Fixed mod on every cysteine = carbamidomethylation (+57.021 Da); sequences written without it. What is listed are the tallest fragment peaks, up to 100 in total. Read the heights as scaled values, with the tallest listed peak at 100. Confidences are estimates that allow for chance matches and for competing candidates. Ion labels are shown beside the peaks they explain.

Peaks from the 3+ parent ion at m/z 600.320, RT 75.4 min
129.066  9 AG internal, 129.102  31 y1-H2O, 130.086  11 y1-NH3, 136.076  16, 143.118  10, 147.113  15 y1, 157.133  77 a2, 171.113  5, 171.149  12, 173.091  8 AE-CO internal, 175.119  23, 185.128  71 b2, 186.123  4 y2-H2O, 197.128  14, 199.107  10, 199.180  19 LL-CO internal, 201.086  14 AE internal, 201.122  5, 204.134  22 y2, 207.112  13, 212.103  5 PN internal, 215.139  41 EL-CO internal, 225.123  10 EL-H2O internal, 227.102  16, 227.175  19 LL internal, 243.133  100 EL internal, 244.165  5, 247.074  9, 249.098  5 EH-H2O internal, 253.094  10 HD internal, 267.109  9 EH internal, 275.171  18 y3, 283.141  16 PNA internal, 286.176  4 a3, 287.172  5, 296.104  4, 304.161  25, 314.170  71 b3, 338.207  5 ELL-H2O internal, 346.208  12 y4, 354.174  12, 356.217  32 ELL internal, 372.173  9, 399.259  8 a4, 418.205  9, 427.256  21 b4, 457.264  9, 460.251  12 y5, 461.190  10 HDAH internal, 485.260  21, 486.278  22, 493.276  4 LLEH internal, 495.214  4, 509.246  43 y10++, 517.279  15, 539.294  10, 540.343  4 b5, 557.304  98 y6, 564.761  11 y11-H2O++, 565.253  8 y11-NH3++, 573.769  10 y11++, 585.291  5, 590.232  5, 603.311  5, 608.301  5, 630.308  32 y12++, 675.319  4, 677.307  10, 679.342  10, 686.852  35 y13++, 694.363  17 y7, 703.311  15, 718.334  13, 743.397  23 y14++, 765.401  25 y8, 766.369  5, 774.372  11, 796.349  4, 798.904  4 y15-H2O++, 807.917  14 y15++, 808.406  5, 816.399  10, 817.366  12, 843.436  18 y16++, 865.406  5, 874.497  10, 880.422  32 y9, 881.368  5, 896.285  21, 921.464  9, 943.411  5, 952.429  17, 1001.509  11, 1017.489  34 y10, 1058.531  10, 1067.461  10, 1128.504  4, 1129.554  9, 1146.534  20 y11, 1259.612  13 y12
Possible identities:
#1 LAELLLEHDAHPNAAGK - 99%
Modifications: none
Monoisotopic mass: 1797.9373 Da
Bonds covered: 16 of 16
Taxon: Mus musculus

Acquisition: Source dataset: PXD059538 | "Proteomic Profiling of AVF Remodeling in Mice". Sample: Mus musculus. The sample: material: inferior vena cava tissue; time: postoperative day 7. Digestion was done with trypsin. Data acquired on Q Exactive HF.